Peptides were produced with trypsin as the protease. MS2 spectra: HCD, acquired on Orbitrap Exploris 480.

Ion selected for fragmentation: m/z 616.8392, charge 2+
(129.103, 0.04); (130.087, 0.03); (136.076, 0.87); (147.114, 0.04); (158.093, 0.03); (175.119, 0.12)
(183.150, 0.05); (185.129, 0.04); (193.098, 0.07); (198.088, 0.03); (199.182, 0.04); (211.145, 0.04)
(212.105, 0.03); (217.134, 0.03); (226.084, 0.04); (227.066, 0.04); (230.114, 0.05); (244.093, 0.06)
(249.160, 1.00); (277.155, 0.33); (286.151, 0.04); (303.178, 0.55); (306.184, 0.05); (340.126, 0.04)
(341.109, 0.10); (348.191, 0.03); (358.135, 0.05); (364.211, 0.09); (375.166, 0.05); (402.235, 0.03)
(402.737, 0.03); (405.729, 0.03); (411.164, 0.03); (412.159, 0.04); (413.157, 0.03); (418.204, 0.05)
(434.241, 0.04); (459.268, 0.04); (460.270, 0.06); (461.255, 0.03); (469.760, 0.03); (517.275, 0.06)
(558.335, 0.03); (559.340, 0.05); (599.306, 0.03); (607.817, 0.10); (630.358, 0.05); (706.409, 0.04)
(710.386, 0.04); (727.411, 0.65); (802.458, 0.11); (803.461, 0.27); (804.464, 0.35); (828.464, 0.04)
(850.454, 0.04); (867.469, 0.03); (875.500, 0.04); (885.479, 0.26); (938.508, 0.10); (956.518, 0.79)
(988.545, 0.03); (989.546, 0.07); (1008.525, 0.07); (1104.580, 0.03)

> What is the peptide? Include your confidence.
YIAGTPIVDQR
How sure: almost certain
Alternatives: none found

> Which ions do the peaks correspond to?
* 136.076 = immonium Y
* 158.093 = y1-NH3
* 175.119 = y1
* 183.150 = internal-PI-CO
* 185.129 = internal-IA
* 211.145 = internal-PI
* 212.105 = internal-AGT-H2O
* 230.114 = internal-AGT
* 249.160 = a2
* 277.155 = b2
* 286.151 = y2-NH3
* 303.178 = y2
* 348.191 = b3
* 364.211 = y6 2+
* 405.729 = y7-H2O 2+
* 418.204 = y3
* 434.241 = y8-H2O 2+
* 469.760 = y9-H2O 2+
* 517.275 = y4
* 630.358 = y5
* 710.386 = y6-NH3
* 727.411 = y6
* 828.464 = y7
* 867.469 = y8-H2O
* 885.479 = y8
* 938.508 = y9-H2O
* 956.518 = y9
Further peaks fit a co-eluting peptide: QDNAPFVANVR, 2+, precursor 615.82. Ions: b2 244.093, b3 358.135, y4 459.268, y5 558.335, y7 802.458